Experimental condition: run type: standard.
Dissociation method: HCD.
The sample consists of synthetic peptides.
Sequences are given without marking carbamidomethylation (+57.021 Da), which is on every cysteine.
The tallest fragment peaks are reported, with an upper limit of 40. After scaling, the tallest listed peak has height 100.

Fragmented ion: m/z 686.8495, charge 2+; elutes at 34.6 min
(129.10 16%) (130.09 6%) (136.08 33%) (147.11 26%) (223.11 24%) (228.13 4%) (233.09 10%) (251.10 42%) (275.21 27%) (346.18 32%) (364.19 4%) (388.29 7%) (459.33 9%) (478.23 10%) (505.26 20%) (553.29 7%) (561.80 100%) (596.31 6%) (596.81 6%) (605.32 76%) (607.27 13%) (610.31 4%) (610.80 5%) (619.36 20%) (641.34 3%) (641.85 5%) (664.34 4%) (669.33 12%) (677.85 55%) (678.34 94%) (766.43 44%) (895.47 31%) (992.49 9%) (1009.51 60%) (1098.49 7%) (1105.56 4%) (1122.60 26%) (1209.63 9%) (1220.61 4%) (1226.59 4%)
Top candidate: YSLNEFCALKK
How sure: 99%
Modifications: only the fixed ones | Precursor mass error: -0.9 ppm | Residues whose order the peaks leave open: none
Ions assigned:
- y9(2+), 561.80
- prec-NH3(2+), 678.34
- y10(2+), 605.32
- y8, 1009.51
- prec-H2O(2+), 677.85
- y6, 766.43
- b2, 251.10
- imm Y, 136.08
- b3-H2O, 346.18
- y7, 895.47
- y2, 275.21
- y9, 1122.60
- y1, 147.11
- a2, 223.11
- y8(2+), 505.26
- y5, 619.36
- y1-H2O, 129.10
- b5, 607.27
- b4, 478.23
- b2-H2O, 233.09
- y4, 459.33
- y10, 1209.63
- y8-NH3, 992.49
- y3, 388.29
- y9-NH3(2+), 553.29
- b9, 1098.49
- y1-NH3, 130.09
- y10-NH3(2+), 596.81
- y10-H2O(2+), 596.31
- y9-NH3, 1105.56
- b10, 1226.59
- b3, 364.19
- int(LN), 228.13